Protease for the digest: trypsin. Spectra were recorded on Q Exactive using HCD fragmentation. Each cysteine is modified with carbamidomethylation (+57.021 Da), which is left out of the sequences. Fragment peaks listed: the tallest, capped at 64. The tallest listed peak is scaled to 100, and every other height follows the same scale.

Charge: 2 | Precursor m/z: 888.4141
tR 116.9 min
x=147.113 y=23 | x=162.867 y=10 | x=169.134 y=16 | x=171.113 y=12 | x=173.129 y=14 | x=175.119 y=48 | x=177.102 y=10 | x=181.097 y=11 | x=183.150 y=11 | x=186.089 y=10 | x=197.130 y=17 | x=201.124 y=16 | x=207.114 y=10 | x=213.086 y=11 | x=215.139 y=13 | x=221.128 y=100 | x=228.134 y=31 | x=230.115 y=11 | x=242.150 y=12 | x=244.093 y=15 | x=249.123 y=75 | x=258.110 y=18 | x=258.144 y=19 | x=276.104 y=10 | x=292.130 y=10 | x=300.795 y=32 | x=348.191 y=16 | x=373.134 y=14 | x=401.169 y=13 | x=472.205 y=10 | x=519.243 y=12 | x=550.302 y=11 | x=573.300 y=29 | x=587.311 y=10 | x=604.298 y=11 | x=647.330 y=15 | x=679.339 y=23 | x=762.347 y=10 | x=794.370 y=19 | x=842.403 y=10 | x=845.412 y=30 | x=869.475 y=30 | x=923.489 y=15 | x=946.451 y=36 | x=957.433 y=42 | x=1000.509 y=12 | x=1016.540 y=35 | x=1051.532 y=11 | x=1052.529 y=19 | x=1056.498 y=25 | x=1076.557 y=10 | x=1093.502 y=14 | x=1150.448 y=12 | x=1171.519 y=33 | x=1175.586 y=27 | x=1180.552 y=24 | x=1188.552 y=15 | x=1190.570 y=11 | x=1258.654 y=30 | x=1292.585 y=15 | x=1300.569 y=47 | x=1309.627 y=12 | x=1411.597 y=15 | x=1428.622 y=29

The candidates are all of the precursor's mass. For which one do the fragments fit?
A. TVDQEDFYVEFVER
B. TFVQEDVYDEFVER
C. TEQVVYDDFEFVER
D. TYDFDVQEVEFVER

Chosen: B (TFVQEDVYDEFVER). Count of matched b and y ions: 4 for A, 11 for B, 3 for C and 3 for D.

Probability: 99%
Assignments: 175.12 [y1 +R]; 550.30 [y4 +FVE]; 679.34 [y5 +E]; 794.37 [y6 +D]; 957.43 [y7 +Y]; 1056.50 [y8 +V]; 1171.52 [y9 +D]; 1300.57 [y10 +E]; 1428.62 [y11 +Q]; 249.12 [b2 +TF]; 348.19 [b3 +V]; 1411.60 [y11-NH3]; 221.13 [a2]; 373.13 [internal QED]; 472.21 [internal VQED]